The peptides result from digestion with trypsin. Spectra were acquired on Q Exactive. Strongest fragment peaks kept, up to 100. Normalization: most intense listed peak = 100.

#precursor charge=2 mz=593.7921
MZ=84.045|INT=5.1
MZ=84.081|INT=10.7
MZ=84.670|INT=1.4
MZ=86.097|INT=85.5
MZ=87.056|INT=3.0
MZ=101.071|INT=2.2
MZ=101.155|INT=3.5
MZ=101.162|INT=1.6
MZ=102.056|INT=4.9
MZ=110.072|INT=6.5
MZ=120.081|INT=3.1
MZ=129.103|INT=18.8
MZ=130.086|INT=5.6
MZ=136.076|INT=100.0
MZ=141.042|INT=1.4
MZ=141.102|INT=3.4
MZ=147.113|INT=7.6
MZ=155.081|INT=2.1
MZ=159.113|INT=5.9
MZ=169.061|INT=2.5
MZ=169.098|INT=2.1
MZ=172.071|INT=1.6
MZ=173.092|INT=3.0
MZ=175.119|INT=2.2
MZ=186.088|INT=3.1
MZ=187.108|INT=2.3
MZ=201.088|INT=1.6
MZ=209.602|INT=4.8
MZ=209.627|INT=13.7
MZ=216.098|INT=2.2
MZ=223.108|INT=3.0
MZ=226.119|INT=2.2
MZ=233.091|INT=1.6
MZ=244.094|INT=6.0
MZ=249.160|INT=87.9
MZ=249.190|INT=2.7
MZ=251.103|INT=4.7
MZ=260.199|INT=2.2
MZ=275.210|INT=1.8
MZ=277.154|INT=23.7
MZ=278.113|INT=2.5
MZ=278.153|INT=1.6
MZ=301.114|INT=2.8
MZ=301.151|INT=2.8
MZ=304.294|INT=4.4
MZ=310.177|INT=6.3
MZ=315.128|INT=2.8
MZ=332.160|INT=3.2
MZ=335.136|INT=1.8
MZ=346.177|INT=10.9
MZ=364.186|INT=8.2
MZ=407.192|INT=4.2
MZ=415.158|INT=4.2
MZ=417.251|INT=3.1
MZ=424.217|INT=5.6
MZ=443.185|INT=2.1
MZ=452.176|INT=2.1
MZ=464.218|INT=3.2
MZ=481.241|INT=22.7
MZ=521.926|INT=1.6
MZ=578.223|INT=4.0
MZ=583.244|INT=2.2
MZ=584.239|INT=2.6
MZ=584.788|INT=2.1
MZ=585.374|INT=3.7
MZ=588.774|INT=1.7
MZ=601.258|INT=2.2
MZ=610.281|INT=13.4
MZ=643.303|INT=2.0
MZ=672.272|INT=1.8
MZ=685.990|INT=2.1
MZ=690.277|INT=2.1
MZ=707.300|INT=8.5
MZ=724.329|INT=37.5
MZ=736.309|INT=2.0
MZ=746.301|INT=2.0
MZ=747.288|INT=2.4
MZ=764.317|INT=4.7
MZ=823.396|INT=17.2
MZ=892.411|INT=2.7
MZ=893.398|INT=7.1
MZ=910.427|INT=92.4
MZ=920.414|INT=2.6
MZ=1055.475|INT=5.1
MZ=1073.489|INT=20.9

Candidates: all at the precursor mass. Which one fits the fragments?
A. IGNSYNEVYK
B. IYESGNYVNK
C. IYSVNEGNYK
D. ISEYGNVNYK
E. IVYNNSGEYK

C; IYSVNEGNYK.

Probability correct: 0.99
What each peak is: 84.05 immonium E-H2O, 84.08 immonium K-NH3, 86.10 immonium L/I, 87.06 immonium N, 102.06 immonium E, 129.10 y1-H2O, 130.09 y1-NH3, 136.08 immonium Y, 147.11 y1, 159.11 internal-SV-CO, 169.10 internal-SV-H2O, 172.07 internal-GN, 187.11 internal-SV, 216.10 internal-NE-CO, 223.11 internal-YS-CO, 233.09 internal-YS-H2O, 244.09 internal-NE, 249.16 a2, 251.10 internal-YS, 277.15 b2, 278.11 internal-NY, 301.11 internal-NEG, 301.15 internal-SVN, 310.18 y2, 335.14 internal-GNY, 346.18 b3-H2O, 364.19 b3, 407.19 y3-NH3, 415.16 internal-NEGN, 424.22 y3, 464.22 y4-NH3, 481.24 y4, 584.79 precursor-H2O^2, 610.28 y5, 707.30 y6-NH3, 724.33 y6, 823.40 y7, 892.41 y8-H2O, 893.40 y8-NH3, 910.43 y8, 1055.48 y9-H2O, 1073.49 y9